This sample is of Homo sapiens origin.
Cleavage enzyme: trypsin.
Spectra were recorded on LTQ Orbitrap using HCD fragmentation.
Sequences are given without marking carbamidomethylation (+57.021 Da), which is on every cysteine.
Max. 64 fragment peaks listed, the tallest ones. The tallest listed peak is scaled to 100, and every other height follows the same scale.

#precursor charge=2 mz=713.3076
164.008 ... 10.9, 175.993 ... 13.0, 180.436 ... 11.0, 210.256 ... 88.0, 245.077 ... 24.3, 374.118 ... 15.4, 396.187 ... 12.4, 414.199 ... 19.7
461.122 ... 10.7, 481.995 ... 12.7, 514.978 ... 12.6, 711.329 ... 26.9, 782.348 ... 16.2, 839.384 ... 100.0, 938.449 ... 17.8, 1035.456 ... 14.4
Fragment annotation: 711.329 = y5, 839.384 = y7 +GA, 938.449 = y8 +V, 245.077 = b2 +DE, 374.118 = b3 +E, 1035.456 = y9-NH3
Potential peptides:
1) DEENVGAMNQYR - 99%
Monoisotopic mass: 1424.5990 Da; Error: +1.1 ppm; Matched intensity: 49%; Bonds covered: 5 of 11; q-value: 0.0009; Protein match: Serine/threonine-protein kinase RIO2 (RIOK2, Q9BVS4); Location: 467-478; Species: Homo sapiens